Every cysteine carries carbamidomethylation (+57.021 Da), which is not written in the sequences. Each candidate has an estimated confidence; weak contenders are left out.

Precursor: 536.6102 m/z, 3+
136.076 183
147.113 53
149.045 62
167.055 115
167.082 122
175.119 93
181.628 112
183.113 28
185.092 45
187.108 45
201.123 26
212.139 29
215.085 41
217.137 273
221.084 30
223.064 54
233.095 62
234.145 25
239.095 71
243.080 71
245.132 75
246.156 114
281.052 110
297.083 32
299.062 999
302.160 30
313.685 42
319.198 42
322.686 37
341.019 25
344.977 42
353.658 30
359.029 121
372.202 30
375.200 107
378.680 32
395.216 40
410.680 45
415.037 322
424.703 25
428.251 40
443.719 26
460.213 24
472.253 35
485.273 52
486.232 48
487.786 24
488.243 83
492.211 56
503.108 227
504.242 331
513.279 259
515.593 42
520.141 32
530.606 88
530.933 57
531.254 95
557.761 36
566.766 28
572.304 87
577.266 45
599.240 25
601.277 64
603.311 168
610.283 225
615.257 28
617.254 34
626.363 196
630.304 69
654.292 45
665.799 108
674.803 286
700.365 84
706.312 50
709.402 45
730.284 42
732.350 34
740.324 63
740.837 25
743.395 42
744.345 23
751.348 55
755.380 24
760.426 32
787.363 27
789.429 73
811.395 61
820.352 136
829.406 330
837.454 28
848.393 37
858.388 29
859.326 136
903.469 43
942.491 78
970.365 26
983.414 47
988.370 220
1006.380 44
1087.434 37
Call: QGHRPIAPPPYCSK
ID confidence: 0.90
Mods: only the fixed ones
Elemental formula: C71H110N22O19S
Monoisotopic mass: 1606.8038 Da
Intensity explained: 8%
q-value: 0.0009
Residues the ladder does not order: Q1-A7, P10-C12
Interpreted peaks:
136.076	imm. Y
147.113	y1
234.145	y2
372.202	b7-NH3^2
424.703	y7^2
530.606	precursor-H2O^3
530.933	precursor-NH3^3
654.292	y5
743.395	b7-NH3
751.348	y6
760.426	b7
848.393	y7
Looks chimeric with: M[Oxidation]KETAENYLGHTAK, 3+, precursor 536.93. Ions: y3 319.198, y5 513.279, b5 577.266, y6 626.363, b6 706.312, y7 789.429, b7 820.352, y8 903.469, b8 983.414

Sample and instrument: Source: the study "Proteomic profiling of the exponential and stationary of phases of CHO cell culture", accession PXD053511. Source organism: Cricetulus griseus. Cells treated briefly with cycloheximide, pelleted, RIPA lysis with sonication, semi-automated SP3 tryptic digestion; nano-LC C18 (50 cm PepMap) 140 min gradient, Orbitrap Eclipse positive-mode DDA with HCD, Orbitrap MS2. Recorded for this sample: strain: CHO-K1GS (non-antibody producing); material: cell pellet; medium: CD FortiCHO with 4 mM L-glutamine; treatment: cycloheximide before harvest; dose: 100 µg/ml for 5 min; time: 96 h (exponential phase). Protein digestion was performed with trypsin. Measured on Orbitrap Eclipse (HCD).